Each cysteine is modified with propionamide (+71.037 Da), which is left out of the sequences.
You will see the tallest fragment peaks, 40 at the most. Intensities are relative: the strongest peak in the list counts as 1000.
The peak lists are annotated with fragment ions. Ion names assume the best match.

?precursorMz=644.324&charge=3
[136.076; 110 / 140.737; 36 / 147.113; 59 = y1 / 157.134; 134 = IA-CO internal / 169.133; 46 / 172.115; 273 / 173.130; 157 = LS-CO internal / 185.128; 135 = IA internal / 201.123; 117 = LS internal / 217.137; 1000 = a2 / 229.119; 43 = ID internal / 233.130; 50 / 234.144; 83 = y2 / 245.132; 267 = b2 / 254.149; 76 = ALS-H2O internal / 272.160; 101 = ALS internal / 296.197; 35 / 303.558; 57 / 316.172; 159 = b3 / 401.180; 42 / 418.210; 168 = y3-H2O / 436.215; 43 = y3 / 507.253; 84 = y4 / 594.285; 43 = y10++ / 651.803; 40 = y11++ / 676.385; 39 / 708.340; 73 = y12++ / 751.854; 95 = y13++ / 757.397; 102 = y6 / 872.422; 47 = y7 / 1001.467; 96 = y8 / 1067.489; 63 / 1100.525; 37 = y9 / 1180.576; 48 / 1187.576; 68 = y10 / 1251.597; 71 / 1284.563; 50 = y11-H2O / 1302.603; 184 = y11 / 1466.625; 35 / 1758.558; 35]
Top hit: MIALSIDSVEDHLAW(ox)SK
Probability: 90%
Formula: C85H135N21O28S; Theoretical neutral mass: 1929.9506 Da; Intensity explained: 79%; Observed mass: 1929.950 Da

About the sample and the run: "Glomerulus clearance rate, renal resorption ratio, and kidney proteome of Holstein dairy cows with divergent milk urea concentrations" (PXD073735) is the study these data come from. Sample source (organism): Bos taurus. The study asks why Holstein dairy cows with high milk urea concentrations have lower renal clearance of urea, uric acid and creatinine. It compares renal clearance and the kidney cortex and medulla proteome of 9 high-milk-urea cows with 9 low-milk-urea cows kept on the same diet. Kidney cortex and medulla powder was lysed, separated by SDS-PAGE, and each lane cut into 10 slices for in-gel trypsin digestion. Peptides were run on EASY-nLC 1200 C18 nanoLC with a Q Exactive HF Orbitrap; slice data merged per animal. Sample conditions: strain: German Holstein; material: kidney cortex and medulla; medium: total mixed ration, 15% crude protein. Peptides were generated by digestion with trypsin. Instrument: Q Exactive HF.